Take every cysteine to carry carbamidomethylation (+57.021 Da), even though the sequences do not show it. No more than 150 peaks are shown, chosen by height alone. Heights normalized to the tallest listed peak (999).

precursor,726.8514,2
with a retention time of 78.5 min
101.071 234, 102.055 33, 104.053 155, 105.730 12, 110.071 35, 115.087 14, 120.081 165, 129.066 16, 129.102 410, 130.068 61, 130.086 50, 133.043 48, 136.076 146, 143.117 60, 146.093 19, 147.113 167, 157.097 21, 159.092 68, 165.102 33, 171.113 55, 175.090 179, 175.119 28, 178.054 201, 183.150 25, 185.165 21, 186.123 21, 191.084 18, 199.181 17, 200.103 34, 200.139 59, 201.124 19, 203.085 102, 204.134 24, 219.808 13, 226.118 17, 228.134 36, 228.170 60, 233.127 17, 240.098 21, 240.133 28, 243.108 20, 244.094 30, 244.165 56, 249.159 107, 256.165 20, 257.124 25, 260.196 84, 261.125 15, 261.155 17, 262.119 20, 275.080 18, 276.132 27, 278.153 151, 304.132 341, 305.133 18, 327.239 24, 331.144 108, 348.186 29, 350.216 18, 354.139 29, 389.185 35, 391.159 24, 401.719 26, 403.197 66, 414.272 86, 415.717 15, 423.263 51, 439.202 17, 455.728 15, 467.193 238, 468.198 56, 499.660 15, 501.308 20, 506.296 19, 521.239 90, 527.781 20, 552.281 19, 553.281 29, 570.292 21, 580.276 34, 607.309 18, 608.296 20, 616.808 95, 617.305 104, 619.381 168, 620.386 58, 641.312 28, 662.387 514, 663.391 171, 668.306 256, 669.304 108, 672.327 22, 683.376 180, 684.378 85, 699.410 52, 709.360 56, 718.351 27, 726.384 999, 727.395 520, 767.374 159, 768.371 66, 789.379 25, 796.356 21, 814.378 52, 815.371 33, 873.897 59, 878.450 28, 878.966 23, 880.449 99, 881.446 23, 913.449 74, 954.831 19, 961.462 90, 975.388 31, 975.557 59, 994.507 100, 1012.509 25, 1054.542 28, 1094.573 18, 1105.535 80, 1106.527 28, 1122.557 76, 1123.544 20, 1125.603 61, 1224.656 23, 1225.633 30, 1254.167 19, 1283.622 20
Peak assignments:
y1	147.113
y2	278.153
y4	521.239
y5	668.306
y6	767.374
y7	880.449
y8	994.507
y9	1122.557
b2	203.085
b3	331.144
y1-H2O	129.102
y1-NH3	130.086
y2-NH3	261.125
y3-H2O	389.185
y9-NH3	1105.535
y10-H2O²⁺	616.808
y10-NH3²⁺	617.305
a2	175.090
int. FNE	391.159
immonium Q	101.071
immonium E	102.055
immonium M	104.053
immonium F	120.081
y5 M+1	669.304
y6 M+1	768.371
y7 M+1	881.446
Top hit: MAQQNLVFNEMK
Est. probability: 0.99
Other possibilities: nothing close
PTMs: none
Theoretical neutral mass: 1451.6901 Da
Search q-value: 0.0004
Source protein: Uncharacterized protein (NEMVEDRAFT_v1g50857, A7SRZ4)
Protein's organism: Nematostella vectensis

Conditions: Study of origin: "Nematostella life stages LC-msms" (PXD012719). Species: Nematostella vectensis. The digesting enzyme was trypsin. Fragmentation: HCD; instrument: Q Exactive.